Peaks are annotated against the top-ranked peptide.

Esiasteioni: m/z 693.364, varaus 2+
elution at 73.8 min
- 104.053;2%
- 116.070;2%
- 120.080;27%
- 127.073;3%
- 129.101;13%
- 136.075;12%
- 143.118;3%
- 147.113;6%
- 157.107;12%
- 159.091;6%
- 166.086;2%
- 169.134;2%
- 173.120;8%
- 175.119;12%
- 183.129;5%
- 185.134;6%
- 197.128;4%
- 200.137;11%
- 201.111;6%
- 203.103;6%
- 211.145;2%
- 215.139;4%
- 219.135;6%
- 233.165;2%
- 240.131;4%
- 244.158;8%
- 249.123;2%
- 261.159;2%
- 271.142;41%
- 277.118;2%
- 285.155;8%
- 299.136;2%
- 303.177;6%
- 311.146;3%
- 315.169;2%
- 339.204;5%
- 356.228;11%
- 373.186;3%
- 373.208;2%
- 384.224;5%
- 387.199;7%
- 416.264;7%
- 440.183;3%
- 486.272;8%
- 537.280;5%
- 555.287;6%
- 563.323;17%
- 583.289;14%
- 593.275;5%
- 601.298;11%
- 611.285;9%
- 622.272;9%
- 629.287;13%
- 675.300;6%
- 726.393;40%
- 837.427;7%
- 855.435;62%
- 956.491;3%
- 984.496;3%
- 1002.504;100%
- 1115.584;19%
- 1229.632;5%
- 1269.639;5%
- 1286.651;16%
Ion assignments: y1 175.119, y2 303.177, y3 416.264, y5 726.393, y6 855.435, y7 1002.504, y8 1115.584, y9 1229.632, y10 1286.651, b3 271.142, b4 384.224, y1-H2O 157.107, y6-H2O 837.427, y7-H2O 984.496, a2 129.101, a4 356.228, internal-LF-CO 233.165, internal-FE-CO 249.123, internal-LF 261.159, internal-FE 277.118, internal-GNL 285.155, internal-FEY 440.183, imm F 120.080, imm Y 136.075
Best match: VGNLFEYFLQR
Certainty: near certain
Mods: none | Bonds covered: 9 of 10 | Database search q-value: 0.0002 | Neutral mass: 1384.713 Da | Order not fixed by the main ion series: Y7-F8

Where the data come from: The digestion used trypsin.